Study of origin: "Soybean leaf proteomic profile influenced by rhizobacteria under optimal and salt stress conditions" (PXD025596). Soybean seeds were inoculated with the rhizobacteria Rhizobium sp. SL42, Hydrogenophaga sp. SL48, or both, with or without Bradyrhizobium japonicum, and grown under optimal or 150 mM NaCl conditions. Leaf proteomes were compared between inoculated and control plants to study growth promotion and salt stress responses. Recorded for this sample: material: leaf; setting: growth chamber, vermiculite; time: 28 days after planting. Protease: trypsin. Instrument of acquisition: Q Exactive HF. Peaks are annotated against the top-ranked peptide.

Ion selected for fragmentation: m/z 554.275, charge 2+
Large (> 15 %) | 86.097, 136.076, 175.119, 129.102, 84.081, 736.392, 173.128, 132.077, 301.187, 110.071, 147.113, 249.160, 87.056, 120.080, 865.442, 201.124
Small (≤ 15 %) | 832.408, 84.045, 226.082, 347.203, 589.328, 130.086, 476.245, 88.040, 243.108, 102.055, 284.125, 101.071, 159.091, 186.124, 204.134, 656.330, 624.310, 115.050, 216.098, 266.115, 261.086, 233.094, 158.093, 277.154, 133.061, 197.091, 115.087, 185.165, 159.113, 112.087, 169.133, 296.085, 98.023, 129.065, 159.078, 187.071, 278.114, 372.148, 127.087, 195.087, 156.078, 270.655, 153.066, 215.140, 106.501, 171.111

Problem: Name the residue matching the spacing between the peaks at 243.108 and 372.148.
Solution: The residue mass of glutamate (E) is 129.043, which matches the gap of 129.040.

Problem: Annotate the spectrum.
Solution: 175.12 y1 +R; 347.20 y3 +AT; 476.25 y4 +E; 589.33 y5 +I; 736.39 y6 +F; 865.44 y7 +E; 243.11 b2 +NQ; 372.15 b3 +E; 158.09 y1-NH3; 226.08 b2-NH3; 87.06 a1; 84.05 imm. E-H2O; 86.10 imm. L/I; 101.07 imm. Q; 102.06 imm. E; 112.09 imm. R-NH3; 120.08 imm. F

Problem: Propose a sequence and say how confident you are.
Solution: {"NQEFIEATR": "confident, 99%"}

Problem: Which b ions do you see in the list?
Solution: b2 and b3.

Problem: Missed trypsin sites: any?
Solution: Count: 0.

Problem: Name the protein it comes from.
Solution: Aspartic proteinase (SOYAP1, A0A0R0FFL6), residues 190 to 198 (other genes whose proteins hold it: 1).